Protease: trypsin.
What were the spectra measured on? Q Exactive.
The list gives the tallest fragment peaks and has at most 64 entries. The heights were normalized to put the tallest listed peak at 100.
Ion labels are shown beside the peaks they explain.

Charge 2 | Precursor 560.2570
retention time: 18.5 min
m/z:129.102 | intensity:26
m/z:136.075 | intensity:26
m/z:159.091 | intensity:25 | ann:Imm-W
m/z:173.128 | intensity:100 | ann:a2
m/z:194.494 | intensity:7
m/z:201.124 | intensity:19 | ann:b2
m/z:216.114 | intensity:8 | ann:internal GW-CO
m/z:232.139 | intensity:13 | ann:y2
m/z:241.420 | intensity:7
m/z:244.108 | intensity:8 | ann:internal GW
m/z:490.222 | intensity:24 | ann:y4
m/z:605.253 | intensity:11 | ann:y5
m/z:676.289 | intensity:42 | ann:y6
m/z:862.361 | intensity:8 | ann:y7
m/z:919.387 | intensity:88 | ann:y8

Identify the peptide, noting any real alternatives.
SIGWADEEGR, probability 0.99

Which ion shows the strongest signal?
What appears at m/z 173.128 is a2, namely the first 2 residues (SI), charge 1+, minus CO.

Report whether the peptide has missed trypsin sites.
None present.